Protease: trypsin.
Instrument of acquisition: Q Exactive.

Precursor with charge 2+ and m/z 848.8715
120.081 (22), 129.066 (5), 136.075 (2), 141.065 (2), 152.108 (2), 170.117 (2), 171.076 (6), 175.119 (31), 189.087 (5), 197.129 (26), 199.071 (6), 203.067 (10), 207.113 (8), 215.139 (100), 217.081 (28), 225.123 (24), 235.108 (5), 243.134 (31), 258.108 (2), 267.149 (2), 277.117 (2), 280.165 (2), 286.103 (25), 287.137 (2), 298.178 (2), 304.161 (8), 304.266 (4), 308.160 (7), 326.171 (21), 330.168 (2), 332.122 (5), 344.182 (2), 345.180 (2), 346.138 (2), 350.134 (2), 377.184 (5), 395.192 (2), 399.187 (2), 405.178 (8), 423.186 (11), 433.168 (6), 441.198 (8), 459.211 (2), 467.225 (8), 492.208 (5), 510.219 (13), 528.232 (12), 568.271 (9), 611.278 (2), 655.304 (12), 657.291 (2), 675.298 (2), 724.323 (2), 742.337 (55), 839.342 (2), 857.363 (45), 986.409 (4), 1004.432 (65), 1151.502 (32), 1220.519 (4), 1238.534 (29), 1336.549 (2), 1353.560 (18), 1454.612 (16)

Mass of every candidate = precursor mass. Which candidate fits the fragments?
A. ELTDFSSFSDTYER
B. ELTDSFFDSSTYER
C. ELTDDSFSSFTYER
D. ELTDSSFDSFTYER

Answer: B (ELTDSFFDSSTYER).

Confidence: very high, 99%
Matched peaks: {"y1": 175.119, "y2": 304.161, "y3": 467.225, "y4": 568.271, "y5": 655.304, "y6": 742.337, "y7": 857.363, "y8": 1004.432, "y9": 1151.502, "y10": 1238.534, "y11": 1353.560, "y12": 1454.612, "b2": 243.134, "b3": 344.182, "b4": 459.211, "y2-NH3": 287.137, "y6-H2O": 724.323, "y10-H2O": 1220.519, "b2-H2O": 225.123, "b3-H2O": 326.171, "b4-H2O": 441.198, "b5-H2O": 528.232, "b6-H2O": 675.298, "a2": 215.139, "int. ST-H2O": 171.076, "int. ST": 189.087, "int. TD-H2O": 199.071, "int. DS": 203.067, "int. SF-CO": 207.113, "int. TD": 217.081, "int. SF": 235.108, "int. LTD": 330.168, "int. DSF-H2O": 332.122, "int. DSF": 350.134, "imm(F)": 120.081, "imm(Y)": 136.075}